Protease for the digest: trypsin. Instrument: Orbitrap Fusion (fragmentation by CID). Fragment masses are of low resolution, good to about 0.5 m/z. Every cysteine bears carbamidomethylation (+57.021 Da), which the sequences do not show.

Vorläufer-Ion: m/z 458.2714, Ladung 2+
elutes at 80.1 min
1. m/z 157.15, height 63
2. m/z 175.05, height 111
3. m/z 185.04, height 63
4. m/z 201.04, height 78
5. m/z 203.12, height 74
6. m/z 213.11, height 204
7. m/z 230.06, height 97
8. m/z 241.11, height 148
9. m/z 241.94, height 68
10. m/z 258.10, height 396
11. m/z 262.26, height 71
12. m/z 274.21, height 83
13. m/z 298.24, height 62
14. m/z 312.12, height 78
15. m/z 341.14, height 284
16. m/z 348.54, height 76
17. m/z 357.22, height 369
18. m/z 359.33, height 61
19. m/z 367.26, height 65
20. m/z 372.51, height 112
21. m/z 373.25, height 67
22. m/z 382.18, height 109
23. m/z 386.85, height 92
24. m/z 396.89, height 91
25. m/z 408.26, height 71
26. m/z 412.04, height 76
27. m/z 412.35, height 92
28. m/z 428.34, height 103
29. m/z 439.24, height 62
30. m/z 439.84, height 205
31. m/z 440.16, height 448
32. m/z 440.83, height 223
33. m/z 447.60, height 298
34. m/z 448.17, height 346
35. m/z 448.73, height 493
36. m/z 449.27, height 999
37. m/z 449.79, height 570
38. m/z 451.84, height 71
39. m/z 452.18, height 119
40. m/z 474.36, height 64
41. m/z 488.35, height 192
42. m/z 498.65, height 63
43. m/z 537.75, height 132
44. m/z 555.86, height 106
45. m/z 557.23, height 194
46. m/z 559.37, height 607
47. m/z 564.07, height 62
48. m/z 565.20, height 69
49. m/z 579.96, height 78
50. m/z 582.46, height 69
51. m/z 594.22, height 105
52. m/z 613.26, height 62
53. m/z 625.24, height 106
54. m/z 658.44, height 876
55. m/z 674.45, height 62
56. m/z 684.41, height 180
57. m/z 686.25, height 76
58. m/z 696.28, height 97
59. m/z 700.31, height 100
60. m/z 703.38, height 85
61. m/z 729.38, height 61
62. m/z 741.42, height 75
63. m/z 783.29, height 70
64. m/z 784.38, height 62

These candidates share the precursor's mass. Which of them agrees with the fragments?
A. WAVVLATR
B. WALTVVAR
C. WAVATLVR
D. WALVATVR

The answer is C, WAVATLVR.

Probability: 0.99
Ions assigned: [(157.15, "y1-H2O+"), (175.05, "y1+"), (230.06, "a2+"), (258.10, "b2+"), (274.21, "y2+"), (357.22, "b3+"), (428.34, "b4+"), (449.27, "p-H2O++"), (488.35, "y4+"), (559.37, "y5+"), (658.44, "y6+"), (729.38, "y7+"), (741.42, "b7+")]